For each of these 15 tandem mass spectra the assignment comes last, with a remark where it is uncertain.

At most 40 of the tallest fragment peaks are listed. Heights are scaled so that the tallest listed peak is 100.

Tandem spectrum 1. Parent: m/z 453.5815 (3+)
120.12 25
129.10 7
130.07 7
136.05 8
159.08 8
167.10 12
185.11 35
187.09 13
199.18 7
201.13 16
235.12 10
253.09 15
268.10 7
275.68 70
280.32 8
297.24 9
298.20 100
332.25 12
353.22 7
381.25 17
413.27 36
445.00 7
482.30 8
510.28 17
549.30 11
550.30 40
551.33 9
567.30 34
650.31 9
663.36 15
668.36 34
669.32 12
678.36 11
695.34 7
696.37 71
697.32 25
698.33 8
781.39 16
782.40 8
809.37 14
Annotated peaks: 167.10 [y1-H2O] | 185.11 [y1] | 268.10 [b2] | 298.20 [y2] | 332.25 [y5++] | 353.22 [a3] | 381.25 [b3] | 413.27 [y3] | 482.30 [a4] | 510.28 [b4] | 549.30 [b5-H2O] | 550.30 [y4] | 551.33 [y4 isotope] | 567.30 [b5] | 663.36 [y5] | 678.36 [b6-H2O] | 696.37 [b6] | 697.32 [b6 isotope] | 809.37 [b7]
Leading candidate: R(+10.01)TLEGELHDLR(+10.01) (confidence 0.99)
Chemical formula: C44[13C]12H95N11[15N]8O19; Intensity explained: 61%; Residues the ladder does not order: R1-T2

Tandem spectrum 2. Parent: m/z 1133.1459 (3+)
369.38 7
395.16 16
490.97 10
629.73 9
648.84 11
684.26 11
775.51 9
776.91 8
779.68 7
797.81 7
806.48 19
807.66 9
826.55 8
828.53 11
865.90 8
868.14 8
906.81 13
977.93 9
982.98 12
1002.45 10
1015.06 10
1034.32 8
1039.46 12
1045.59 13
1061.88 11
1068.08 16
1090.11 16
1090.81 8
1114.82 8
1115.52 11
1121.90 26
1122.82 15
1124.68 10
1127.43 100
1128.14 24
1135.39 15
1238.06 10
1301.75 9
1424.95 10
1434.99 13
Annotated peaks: none
Leading candidate: unknown

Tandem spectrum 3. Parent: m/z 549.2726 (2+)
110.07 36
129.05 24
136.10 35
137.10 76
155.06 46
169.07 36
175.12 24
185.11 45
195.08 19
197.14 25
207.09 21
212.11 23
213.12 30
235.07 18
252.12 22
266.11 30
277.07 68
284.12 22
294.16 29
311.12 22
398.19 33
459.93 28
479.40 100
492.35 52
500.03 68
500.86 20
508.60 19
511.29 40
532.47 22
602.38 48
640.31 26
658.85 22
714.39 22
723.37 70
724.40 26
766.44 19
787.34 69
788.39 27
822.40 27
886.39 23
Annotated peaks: 137.10 [y1-H2O] | 155.06 [y1] | 195.08 [b2-NH3] | 212.11 [b2] | 284.12 [y2] | 294.16 [b3-NH3] | 311.12 [b3] | 398.19 [y3] | 492.35 [y8++] | 511.29 [y4] | 640.31 [y5] | 787.34 [y6] | 788.39 [y6 isotope] | 886.39 [y7]
Leading candidate: NPVM(+15.99)ELNEK(+8.01) (confidence 0.99)
Chemical formula: C39[13C]6H76N10[15N]2O17S; Intensity explained: 36%; Residues the ladder does not order: none

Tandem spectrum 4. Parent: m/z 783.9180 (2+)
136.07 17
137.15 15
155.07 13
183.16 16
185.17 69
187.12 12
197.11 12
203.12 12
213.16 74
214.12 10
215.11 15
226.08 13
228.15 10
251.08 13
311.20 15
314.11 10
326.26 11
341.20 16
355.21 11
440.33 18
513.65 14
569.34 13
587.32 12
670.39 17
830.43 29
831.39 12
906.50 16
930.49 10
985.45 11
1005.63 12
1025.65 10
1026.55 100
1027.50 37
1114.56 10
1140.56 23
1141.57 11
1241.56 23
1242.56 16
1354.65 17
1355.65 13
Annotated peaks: 155.07 [y1] | 185.17 [a2] | 213.16 [b2] | 326.26 [b3] | 341.20 [y3] | 440.33 [y4] | 569.34 [y5] | 670.39 [y6] | 830.43 [y7] | 831.39 [y7 isotope] | 1026.55 [y9] | 1027.50 [y9 isotope] | 1140.56 [y10] | 1141.57 [y10 isotope] | 1241.56 [y11] | 1242.56 [y11 isotope] | 1354.65 [y12] | 1355.65 [y12 isotope]
Leading candidate: IVLTNPVC(+57.02)TEVGEK(+8.01) (confidence 0.99)
Chemical formula: C61[13C]6H115N15[15N]2O23S; Intensity explained: 65%; Residues the ladder does not order: I1-V2, P6-V7, G12-E13

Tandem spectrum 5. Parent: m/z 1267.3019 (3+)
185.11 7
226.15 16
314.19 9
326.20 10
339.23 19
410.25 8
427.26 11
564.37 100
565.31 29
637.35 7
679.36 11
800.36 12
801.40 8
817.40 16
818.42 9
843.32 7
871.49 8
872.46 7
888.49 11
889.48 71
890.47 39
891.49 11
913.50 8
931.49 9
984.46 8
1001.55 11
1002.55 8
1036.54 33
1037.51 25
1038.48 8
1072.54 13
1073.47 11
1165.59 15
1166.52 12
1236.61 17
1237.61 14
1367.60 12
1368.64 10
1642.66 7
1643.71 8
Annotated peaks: none
Leading candidate: none found

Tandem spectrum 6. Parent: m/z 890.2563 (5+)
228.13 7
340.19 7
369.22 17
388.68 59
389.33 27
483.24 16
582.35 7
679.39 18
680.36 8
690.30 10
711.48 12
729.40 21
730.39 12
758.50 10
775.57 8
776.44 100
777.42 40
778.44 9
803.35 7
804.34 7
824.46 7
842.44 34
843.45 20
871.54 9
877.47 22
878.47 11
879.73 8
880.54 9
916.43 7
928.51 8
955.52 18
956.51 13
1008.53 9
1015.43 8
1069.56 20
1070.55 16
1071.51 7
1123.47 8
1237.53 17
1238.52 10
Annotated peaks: none
Leading candidate: unknown

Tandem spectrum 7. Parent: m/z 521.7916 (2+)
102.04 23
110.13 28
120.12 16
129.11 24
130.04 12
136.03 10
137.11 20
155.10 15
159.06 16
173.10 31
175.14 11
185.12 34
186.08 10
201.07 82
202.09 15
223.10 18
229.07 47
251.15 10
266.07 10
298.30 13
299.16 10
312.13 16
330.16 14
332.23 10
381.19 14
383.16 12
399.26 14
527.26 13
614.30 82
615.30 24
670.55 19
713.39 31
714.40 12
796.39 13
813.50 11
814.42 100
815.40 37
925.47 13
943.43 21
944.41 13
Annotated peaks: 185.12 [y1] | 201.07 [a2] | 229.07 [b2] | 298.30 [y2] | 312.13 [b3-H2O] | 330.16 [b3] | 381.19 [y3-H2O] | 399.26 [y3] | 527.26 [y4] | 614.30 [y5] | 615.30 [y5 isotope] | 713.39 [y6] | 714.40 [y6 isotope] | 796.39 [y7-H2O] | 814.42 [y7] | 815.40 [y7 isotope] | 925.47 [y8-H2O] | 943.43 [y8] | 944.41 [y8 isotope]
Leading candidate: VETVSQTLR(+10.01) (confidence 0.99)
Chemical formula: C37[13C]6H77N9[15N]4O16; Intensity explained: 64%; Residues the ladder does not order: none

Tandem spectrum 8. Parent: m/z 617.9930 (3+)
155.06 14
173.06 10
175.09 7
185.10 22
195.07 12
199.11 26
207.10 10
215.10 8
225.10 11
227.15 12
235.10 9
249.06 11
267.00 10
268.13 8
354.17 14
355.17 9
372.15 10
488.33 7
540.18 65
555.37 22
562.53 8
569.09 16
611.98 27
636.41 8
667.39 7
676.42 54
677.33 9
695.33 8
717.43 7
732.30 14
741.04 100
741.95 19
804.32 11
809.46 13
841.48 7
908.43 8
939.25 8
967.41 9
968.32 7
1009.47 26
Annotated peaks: 185.10 [y1] | 207.10 [a2] | 235.10 [b2] | 354.17 [b3-H2O] | 372.15 [b3] | 540.18 [y14+++] | 555.37 [y10++] | 569.09 [y15+++] | 636.41 [y5] | 667.39 [y12-H2O++] | 676.42 [y12++] | 695.33 [b13++] | 717.43 [y6-H2O] | 741.04 [y13++] | 809.46 [y14++]
Leading candidate: FSHEEIAMATVTALR(+10.01)R(+10.01) (confidence 0.99)
Chemical formula: C67[13C]12H130N16[15N]8O24S; Intensity explained: 55%; Residues the ladder does not order: E5-I6, A7-V11, T12-A13, L14-R15

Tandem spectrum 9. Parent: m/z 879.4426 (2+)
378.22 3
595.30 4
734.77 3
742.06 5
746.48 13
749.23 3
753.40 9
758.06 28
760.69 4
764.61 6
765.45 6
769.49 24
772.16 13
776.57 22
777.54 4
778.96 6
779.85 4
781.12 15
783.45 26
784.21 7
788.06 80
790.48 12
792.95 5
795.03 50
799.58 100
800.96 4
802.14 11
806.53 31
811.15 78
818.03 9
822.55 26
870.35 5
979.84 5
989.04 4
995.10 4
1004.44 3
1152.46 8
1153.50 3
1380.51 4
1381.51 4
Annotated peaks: none
Leading candidate: unassigned

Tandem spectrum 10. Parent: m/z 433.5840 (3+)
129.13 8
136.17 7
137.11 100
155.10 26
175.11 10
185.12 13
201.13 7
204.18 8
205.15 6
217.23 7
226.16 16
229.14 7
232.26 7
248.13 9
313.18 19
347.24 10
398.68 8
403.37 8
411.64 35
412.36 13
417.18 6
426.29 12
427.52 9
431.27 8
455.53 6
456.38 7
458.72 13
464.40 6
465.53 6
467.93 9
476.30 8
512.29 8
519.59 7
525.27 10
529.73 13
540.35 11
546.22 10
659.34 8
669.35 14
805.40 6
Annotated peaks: 137.11 [y1-H2O] | 155.10 [y1] | 226.16 [y2] | 232.26 [b2-H2O] | 313.18 [y3] | 347.24 [b3-H2O] | 403.37 [y7++] | 426.29 [y4] | 458.72 [y8-H2O++] | 467.93 [y8++] | 476.30 [b4-H2O] | 525.27 [y9++] | 540.35 [y5] | 669.35 [y6] | 805.40 [y7]
Leading candidate: K(+8.01)LDEK(+8.01)ENLSAK(+8.01) (confidence 0.99)
Chemical formula: C36[13C]18H95N9[15N]6O20; Intensity explained: 54%; Residues the ladder does not order: K1-L2

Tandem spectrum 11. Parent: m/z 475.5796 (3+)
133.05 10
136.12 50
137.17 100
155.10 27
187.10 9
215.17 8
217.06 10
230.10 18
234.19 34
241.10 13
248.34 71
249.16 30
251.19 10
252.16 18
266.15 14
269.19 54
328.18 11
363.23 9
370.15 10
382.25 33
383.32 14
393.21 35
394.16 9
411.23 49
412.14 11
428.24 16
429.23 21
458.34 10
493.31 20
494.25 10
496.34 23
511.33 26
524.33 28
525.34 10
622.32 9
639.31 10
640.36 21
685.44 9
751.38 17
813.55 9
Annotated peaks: 136.12 [immonium Y] | 137.17 [y1-H2O] | 155.10 [y1] | 215.17 [b3++] | 251.19 [y2-H2O] | 252.16 [y2-NH3] | 266.15 [b2] | 269.19 [y2] | 382.25 [y3] | 393.21 [b6++] | 411.23 [b3-H2O] | 412.14 [b3-H2O isotope] | 429.23 [b3] | 493.31 [y4-H2O] | 511.33 [y4] | 524.33 [b4-H2O] | 622.32 [y5-H2O] | 639.31 [b5-H2O or y10-H2O++] | 640.36 [y5] | 751.38 [y6-NH3]
Leading candidate: EK(+8.01)YIDQEELNK(+8.01) (confidence 0.99)
Chemical formula: C49[13C]12H97N11[15N]4O23; Intensity explained: 63%; Residues the ladder does not order: E1-K2, I4-Q6

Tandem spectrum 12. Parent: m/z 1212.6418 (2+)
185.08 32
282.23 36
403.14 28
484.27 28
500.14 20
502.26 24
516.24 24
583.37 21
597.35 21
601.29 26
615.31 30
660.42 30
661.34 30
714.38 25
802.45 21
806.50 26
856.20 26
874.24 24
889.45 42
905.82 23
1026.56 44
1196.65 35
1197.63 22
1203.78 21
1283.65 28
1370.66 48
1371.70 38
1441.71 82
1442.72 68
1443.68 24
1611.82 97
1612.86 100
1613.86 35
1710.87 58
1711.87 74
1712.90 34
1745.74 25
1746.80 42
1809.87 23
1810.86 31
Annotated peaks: 185.08 [y1] | 484.27 [y4] | 516.24 [b5] | 597.35 [b6-H2O] | 615.31 [b6] | 714.38 [b7] | 802.45 [y7] | 806.50 [y16++] | 856.20 [y17++] | 889.45 [y8] | 905.82 [y18++] | 1026.56 [y9] | 1196.65 [y11] | 1197.63 [y11 isotope] | 1203.78 [parent-H2O++] | 1283.65 [y12] | 1370.66 [y13] | 1371.70 [y13 isotope] | 1441.71 [y14] | 1442.72 [y14 isotope] | 1611.82 [y16] | 1612.86 [y16 isotope] | 1710.87 [y17] | 1711.87 [y17 isotope] | 1809.87 [y18] | 1810.86 [y18 isotope]
Leading candidate: ITEGDVVVGIASSGLHSNGFSLVR(+10.01) (confidence 0.99)
Chemical formula: C99[13C]6H172N26[15N]4O35; Intensity explained: 73%; Residues the ladder does not order: I1-D5, G9-I10, G14-L15, N18-F20, S21-V23

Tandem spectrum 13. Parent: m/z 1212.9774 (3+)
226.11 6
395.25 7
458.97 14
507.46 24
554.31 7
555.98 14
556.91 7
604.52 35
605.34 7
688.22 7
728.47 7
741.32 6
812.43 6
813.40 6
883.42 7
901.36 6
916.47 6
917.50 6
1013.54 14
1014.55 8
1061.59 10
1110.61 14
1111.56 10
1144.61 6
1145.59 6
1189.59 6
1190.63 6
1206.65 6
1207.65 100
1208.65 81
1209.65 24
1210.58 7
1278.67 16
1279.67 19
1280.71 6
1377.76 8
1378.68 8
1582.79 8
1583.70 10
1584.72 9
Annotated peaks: none
Leading candidate: no confident match

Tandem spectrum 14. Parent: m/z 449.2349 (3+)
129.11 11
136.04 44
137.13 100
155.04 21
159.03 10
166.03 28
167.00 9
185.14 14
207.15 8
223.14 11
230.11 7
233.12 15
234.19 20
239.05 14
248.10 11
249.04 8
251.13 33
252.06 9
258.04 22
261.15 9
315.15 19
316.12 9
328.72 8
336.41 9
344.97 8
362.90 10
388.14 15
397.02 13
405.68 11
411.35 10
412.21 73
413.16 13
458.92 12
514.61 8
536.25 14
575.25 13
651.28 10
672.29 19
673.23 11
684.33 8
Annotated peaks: 136.04 [immonium Y] | 137.13 [y1-H2O] | 155.04 [y1] | 223.14 [a2] | 233.12 [b2-H2O] | 251.13 [b2] | 315.15 [y2] | 328.72 [b6-H2O++] | 412.21 [y3] | 413.16 [y3 isotope] | 458.92 [b8-H2O++] | 575.25 [y4] | 672.29 [y5]
Leading candidate: IHTGEK(+8.01)PYPC(+57.02)K(+8.01) (confidence 0.99)
Chemical formula: C47[13C]12H92N12[15N]4O17S; Intensity explained: 55%; Residues the ladder does not order: I1-H2, T3-K6

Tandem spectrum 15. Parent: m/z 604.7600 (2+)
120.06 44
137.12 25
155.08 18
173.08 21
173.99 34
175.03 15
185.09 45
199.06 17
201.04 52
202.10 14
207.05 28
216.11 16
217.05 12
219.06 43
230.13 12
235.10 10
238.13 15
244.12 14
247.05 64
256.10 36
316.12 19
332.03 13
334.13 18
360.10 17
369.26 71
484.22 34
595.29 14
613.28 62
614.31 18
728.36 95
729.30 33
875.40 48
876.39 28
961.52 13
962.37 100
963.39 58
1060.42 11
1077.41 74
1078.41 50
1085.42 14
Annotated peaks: 120.06 [immonium F] | 185.09 [y1] | 219.06 [a2] | 238.13 [y2-H2O] | 247.05 [b2] | 256.10 [y2] | 316.12 [b3-H2O] | 334.13 [b3] | 369.26 [y3] | 484.22 [y4] | 595.29 [y5-H2O] | 613.28 [y5] | 614.31 [y5 isotope] | 728.36 [y6] | 729.30 [y6 isotope] | 875.40 [y7] | 876.39 [y7 isotope] | 962.37 [y8] | 963.39 [y8 isotope] | 1060.42 [y9-NH3] | 1077.41 [y9] | 1078.41 [y9 isotope]
Leading candidate: MDSFDEDLAR(+10.01) (confidence 0.99)
Chemical formula: C43[13C]6H75N9[15N]4O20S; Intensity explained: 74%; Residues the ladder does not order: none

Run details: Derived from Homo sapiens. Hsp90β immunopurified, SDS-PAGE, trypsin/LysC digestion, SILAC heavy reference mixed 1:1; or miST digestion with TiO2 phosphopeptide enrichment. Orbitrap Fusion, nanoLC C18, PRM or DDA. Data acquired on Orbitrap Fusion. Fragment tolerance: 0.5 m/z.